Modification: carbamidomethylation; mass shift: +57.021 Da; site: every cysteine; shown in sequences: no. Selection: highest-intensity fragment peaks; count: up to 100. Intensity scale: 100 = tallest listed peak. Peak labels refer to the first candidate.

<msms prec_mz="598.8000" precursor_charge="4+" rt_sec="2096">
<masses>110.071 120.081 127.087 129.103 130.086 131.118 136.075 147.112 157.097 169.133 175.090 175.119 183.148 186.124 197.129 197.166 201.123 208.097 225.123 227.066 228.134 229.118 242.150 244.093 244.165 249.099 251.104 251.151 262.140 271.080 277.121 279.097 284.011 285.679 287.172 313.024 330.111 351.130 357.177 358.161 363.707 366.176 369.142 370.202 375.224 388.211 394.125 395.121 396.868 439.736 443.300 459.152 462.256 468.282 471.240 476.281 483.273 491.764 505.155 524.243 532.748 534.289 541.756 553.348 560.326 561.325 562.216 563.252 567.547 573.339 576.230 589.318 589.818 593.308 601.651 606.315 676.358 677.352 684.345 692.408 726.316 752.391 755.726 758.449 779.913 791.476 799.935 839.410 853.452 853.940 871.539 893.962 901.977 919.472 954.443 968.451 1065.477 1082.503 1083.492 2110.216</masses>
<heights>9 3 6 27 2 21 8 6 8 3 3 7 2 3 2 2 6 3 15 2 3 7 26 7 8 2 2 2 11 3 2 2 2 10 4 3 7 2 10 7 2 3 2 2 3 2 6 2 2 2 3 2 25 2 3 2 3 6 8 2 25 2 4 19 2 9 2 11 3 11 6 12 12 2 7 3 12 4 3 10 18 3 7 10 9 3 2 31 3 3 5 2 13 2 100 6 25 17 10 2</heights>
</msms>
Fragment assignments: y8 = 954.443; y7 = 839.410; y1-H2O = 129.103; y9-NH3 = 1065.477; y9-H2O 2+ = 532.748; y4 = 462.256; y9 = 1082.503; y6 = 676.358; y2 = 262.140; internal IQD = 357.177; y5 = 561.325; imm Y = 136.075; b3 = 358.161; internal DYD = 394.125; y1 = 147.112; y9 2+ = 541.756; y3 = 375.224; y1-NH3 = 130.086
Potential peptides:
1. EEVKPN[+0.9840]LTERIQDYDVSLDK (70%)
2. EEVKPNLTERIQ[+0.9840]DYDVSLDK (15%)
3. EEVKPNLTERIQDYDVSLDK with an M+1 precursor (5%)
Protein match: Ubiquitin carboxyl-terminal hydrolase 7 (USP7, Q93009)
Residues: 736-755
Measured neutral mass: 2391.171 Da

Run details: The sample derives from Homo sapiens. The method of fragmentation was HCD.